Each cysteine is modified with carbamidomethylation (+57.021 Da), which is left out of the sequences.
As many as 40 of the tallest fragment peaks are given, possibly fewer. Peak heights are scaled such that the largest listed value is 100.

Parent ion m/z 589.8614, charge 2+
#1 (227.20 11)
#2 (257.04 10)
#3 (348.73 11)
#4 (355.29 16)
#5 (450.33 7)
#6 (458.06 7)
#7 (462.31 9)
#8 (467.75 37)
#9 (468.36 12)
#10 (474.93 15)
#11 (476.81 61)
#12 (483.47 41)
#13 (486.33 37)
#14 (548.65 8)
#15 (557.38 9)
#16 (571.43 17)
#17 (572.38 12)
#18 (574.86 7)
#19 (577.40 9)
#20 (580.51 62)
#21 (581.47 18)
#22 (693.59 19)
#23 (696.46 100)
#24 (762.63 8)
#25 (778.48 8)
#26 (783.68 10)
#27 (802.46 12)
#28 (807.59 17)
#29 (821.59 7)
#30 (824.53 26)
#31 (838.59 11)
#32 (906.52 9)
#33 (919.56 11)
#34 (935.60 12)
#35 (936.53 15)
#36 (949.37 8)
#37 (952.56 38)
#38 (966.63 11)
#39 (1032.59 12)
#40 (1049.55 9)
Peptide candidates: {"LIQQPLPELK": "99%"}
Modifications: none; Precursor error: +1.0 ppm; Explained intensity: 57%; Bonds covered: 6 of 9; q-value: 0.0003; Protein: Sucrose-6-phosphate hydrolase (sacA, P07819); Position in protein: 334-343; Species: Bacillus subtilis; Order not shown by the fragments: P5-L6, P7-E8
Peak annotations: {"y4": 486.33, "y6 +PL": 696.46, "y6^2+": 348.73, "y7 +Q": 824.53, "y8 +Q": 952.56, "y8^2+": 476.81, "b2 +LI": 227.20, "b3 +Q": 355.29, "b4 +Q": 483.47, "b6 +PL": 693.59, "b8 +PE": 919.56, "b9 +L": 1032.59, "y4-H2O": 468.36, "y7-NH3": 807.59, "y8-NH3": 935.60, "a7": 762.63}

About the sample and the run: The sample derives from Bacillus subtilis subsp. subtilis str. 168. Experimental condition: strain: 168 trp+; material: cells; extract: trypsin digest; method: LTQ Orbitrap Elite, CID. The proteins underwent trypsin digestion. The technique used to fragment the peptides was CID. Low-resolution MS/MS; allow 0.5 m/z on fragment masses.